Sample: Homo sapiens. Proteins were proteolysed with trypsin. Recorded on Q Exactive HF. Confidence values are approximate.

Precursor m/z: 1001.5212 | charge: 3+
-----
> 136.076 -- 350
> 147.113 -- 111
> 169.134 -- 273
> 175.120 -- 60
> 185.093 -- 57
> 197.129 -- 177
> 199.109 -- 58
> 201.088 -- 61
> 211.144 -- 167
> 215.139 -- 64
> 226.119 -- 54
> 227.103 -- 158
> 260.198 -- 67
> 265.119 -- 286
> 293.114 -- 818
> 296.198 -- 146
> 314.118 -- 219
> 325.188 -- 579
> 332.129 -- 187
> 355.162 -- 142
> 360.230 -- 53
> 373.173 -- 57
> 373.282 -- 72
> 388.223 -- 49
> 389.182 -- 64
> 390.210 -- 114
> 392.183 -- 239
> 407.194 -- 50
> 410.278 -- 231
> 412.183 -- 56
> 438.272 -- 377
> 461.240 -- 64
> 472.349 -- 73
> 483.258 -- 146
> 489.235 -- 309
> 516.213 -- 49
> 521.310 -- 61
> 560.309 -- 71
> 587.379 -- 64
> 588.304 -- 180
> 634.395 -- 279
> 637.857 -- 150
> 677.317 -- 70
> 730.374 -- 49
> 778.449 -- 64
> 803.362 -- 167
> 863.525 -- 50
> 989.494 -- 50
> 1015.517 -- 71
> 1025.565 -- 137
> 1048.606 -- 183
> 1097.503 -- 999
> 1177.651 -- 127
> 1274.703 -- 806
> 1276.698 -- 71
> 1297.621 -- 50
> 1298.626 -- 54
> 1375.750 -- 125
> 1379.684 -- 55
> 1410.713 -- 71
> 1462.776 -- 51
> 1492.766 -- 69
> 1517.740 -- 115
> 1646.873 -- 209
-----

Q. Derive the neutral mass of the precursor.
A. The calculation (m/z − 1.00728) × 3 returns 3001.542 Da.

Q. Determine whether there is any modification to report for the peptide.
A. Yes. Present: oxidation on M12.

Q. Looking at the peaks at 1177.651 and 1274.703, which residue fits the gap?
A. It works out to 97.052, which fits proline (P) (residue mass 97.053).

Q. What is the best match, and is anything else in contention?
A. YEVPVPLNIPSM[Oxidation]PSSTPEGQLYDVLIK (firm, 99%)

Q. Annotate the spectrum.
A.
147.113	y(1) +K
260.198	y(2) +I
373.282	y(3) +L
472.349	y(4) +V
587.379	y(5) +D
863.525	y(7) +LY
1048.606	y(9) +GQ
1177.651	y(10) +E
1274.703	y(11) +P
637.857	y(11)^2+
1375.750	y(12) +T
1462.776	y(13) +S
1646.873	y(15) +PS
989.494	y(18)^2+ +PSM[Oxidation]
293.114	b(2) +YE
392.183	b(3) +V
489.235	b(4) +P
588.304	b(5) +V
1025.565	b(9)
265.119	a(2)
461.240	a(4)
560.309	a(5)
169.134	VP-28 internal
185.093	PS internal
197.129	VP internal
199.109	TP internal
211.144	PL internal
227.103	PE internal
296.198	VPV internal
314.118	PSM[Oxidation]-18 internal
325.188	PLN internal
332.129	PSM[Oxidation] internal
373.173	PSST internal
412.183	PEGQ internal
438.272	PLNI internal
516.213	PSM[Oxidation]PS internal
521.310	PVPLN internal
634.395	PVPLNI internal
136.076	Imm-Y

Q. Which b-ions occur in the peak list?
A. b2, b3, b4, b5 and b9.